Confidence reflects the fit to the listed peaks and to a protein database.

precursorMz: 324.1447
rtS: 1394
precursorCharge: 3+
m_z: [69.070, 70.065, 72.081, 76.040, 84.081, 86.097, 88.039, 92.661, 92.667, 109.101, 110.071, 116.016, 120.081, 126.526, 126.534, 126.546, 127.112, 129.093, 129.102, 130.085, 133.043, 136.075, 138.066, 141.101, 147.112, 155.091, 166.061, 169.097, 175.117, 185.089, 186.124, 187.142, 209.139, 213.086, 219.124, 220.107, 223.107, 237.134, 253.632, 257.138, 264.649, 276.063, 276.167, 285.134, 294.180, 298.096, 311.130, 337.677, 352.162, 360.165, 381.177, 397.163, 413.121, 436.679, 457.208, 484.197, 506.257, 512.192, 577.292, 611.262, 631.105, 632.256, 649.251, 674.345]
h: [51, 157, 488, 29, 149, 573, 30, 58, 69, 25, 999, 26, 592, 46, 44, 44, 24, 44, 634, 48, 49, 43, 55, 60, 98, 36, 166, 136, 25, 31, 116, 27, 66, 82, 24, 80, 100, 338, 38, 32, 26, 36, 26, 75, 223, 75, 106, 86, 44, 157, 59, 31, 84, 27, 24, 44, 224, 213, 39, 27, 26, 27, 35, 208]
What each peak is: 72.081 is imm. V, 76.040 is y1, 88.039 is imm. D, 110.071 is imm. H, 120.081 is imm. F, 133.043 is imm. C(cam), 209.139 is a2, 219.124 is b2-18, 223.107 is y2, 237.134 is b2, 257.138 is int HF-28, 276.063 is int C(+57.02)D, 285.134 is int HF, 298.096 is int HC(+57.02), 352.162 is int DVH, 360.165 is y3, 397.163 is b3, 413.121 is int HC(+57.02)D, 484.197 is a4, 512.192 is b4, 611.262 is b5
Peptide: VHC(+57.02)DVHFG
Match confidence: very strong
Next best: nothing close
Modified residues: carbamidomethylation on C3; Molecular formula: C42H59N13O12S; Precursor mass error: -0.4 ppm; Share of listed intensity explained: 46%; Bonds covered: 6 of 7; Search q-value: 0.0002; Specificity: one end was not made by the enzyme

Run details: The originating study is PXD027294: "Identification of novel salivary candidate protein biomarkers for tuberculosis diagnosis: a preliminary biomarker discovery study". The analysed material came from Homo sapiens. Sample details: material: saliva. Digestion of the proteins employed trypsin. The peptide ions were fragmented by HCD; the mass spectrometer was Q Exactive.